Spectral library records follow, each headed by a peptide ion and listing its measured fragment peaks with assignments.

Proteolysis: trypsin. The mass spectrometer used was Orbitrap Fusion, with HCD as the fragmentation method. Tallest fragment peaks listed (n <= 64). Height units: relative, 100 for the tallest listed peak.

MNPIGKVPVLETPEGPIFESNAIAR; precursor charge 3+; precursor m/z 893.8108
m=169.134 h=10 = int(VP-28) | m=173.424 h=6 | m=175.119 h=11 = y1 | m=183.149 h=34 = int(PI-28) | m=197.128 h=13 = int(VP) | m=199.108 h=16 = int(TP) | m=201.069 h=16 | m=211.144 h=18 = int(PI) | m=227.103 h=18 = int(PE) | m=229.065 h=12 = b2-17
m=243.134 h=7 = int(LE) | m=246.091 h=36 = b2 | m=246.156 h=11 = y2 | m=268.165 h=9 = int(PIG) | m=284.124 h=23 = int(PEG) | m=310.213 h=7 = int(PVL) | m=343.143 h=7 = b3 | m=359.240 h=7 = y3 | m=396.260 h=18 = int(PIGK) | m=428.233 h=9
m=439.255 h=10 = int(PVLE) | m=467.293 h=7 | m=477.318 h=7 | m=495.327 h=19 = int(PIGKV) | m=517.815 h=8 | m=532.312 h=7 | m=540.301 h=9 = int(PVLET) | m=544.320 h=10 = y5 | m=559.304 h=13 = y10(2+) | m=559.806 h=18 = y10(2+) M+1
m=631.352 h=38 = y6 | m=641.339 h=13 = b6 | m=664.346 h=6 | m=700.861 h=58 = y13(2+) | m=701.363 h=62 = y13(2+) M+1 | m=722.403 h=6 = b7-18 | m=740.411 h=43 = b7 | m=751.384 h=8 = y14(2+) | m=751.886 h=9 = y14(2+) M+1 | m=760.393 h=59 = y7
m=787.314 h=7 | m=824.487 h=13 | m=907.461 h=83 = y8 | m=933.575 h=12 | m=936.530 h=6 = b9 | m=961.504 h=7 = y18-18(2+) | m=999.985 h=16 | m=1020.544 h=19 = y9 | m=1034.622 h=17 | m=1049.618 h=7 = b10
m=1117.596 h=80 = y10 | m=1174.617 h=71 = y11 | m=1178.654 h=8 = b11 | m=1179.655 h=8 = b11 M+1 | m=1279.706 h=11 = b12 | m=1280.704 h=15 = b12 M+1 | m=1286.644 h=7 = y12-17 | m=1303.658 h=24 = y12 | m=1400.712 h=100 = y13 | m=1501.748 h=8 = y14
m=1502.758 h=10 = y14 M+1 | m=1631.809 h=6 | m=1939.987 h=8 = y18 | m=1941.009 h=16
Reliability: high, 99%

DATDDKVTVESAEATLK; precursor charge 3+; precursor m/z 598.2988
m=145.097 h=37 | m=147.113 h=44 = y1 | m=155.082 h=34 | m=159.076 h=100 = a2 | m=173.092 h=36 | m=173.128 h=17 = int(VT-28) | m=173.431 h=24 | m=175.119 h=14 | m=187.071 h=33 = b2 | m=187.144 h=11 = int(TL-28)
m=199.071 h=12 = int(TD-18) | m=201.087 h=14 = int(AE) | m=201.123 h=13 = int(VT) | m=215.140 h=11 = int(TL) | m=216.098 h=14 | m=217.082 h=12 = int(TD) | m=224.103 h=29 | m=226.119 h=23 | m=228.134 h=11 | m=242.114 h=44
m=244.130 h=16 = int(DK) | m=258.145 h=30 | m=260.197 h=22 = y2 | m=276.155 h=27 | m=288.120 h=15 = b3 | m=312.968 h=10 | m=361.245 h=12 = y3 | m=389.240 h=18 | m=432.282 h=38 = y4 | m=442.193 h=10
m=443.225 h=12 | m=460.204 h=11 = int(TDDK) | m=517.298 h=13 | m=541.262 h=16 | m=543.309 h=16 = y5-18 | m=561.324 h=23 = y5 | m=632.362 h=22 = y6 | m=650.352 h=47 | m=667.850 h=20 | m=692.741 h=12
m=719.393 h=76 = y7 | m=727.327 h=19 = b7-18 | m=731.876 h=18 | m=732.385 h=20 | m=752.416 h=12 | m=763.436 h=19 | m=767.401 h=16 | m=810.916 h=24 | m=811.415 h=34 | m=828.372 h=24 = b8-18
m=830.422 h=30 = y8-18 | m=831.436 h=13 | m=834.474 h=22 | m=846.387 h=17 = b8 | m=848.435 h=57 = y8 | m=928.457 h=15 | m=947.501 h=16 = y9 | m=963.510 h=16 | m=1048.551 h=37 = y10 | m=1075.550 h=11
m=1092.583 h=11 | m=1206.594 h=29 | m=1215.197 h=12 | m=1707.297 h=11
Reliability: high, 99%